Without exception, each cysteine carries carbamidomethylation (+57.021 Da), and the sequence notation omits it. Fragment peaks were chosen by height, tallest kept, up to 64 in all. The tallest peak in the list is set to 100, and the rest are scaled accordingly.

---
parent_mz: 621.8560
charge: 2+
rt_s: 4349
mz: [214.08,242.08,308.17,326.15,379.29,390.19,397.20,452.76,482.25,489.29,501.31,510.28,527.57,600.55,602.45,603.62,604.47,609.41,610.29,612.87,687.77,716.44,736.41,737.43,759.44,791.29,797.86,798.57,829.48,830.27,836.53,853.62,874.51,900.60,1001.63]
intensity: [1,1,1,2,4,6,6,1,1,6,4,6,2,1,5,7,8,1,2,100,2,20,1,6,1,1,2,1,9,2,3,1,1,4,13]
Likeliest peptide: QITALNIVNEK (0.99)
Mods: none
Monoisotopic mass: 1241.6980 Da
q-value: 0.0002
Species: Staphylococcus aureus
Residues the ladder does not order: Q1-I2, N9-K11
Fragment annotation:
- 612.87: prec-18^2+
- 716.44: y6
- 1001.63: y9
- 829.48: y7
- 737.43: b7-17
- 390.19: y3
- 397.20: b4-17
- 489.29: y4
- 510.28: b5-17
- 602.45: y5
- 900.60: y8
- 501.31: y9^2+
- 836.53: b8-17
- 326.15: b3-17

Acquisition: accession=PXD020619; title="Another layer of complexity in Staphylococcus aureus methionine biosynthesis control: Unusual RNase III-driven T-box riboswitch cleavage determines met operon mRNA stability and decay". This sample is of Staphylococcus aureus subsp. aureus str. Newman origin. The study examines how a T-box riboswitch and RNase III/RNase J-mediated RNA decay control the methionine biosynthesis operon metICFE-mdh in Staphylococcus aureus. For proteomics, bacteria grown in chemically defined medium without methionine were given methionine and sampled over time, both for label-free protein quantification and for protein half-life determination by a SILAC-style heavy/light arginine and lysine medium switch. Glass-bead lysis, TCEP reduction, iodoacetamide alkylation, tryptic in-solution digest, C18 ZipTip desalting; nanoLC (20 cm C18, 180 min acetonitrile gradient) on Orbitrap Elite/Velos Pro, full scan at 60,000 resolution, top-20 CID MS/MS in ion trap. Proteins were digested with trypsin. Fragmentation method: CID. Fragments were measured at unit resolution, so match them within 0.5 m/z.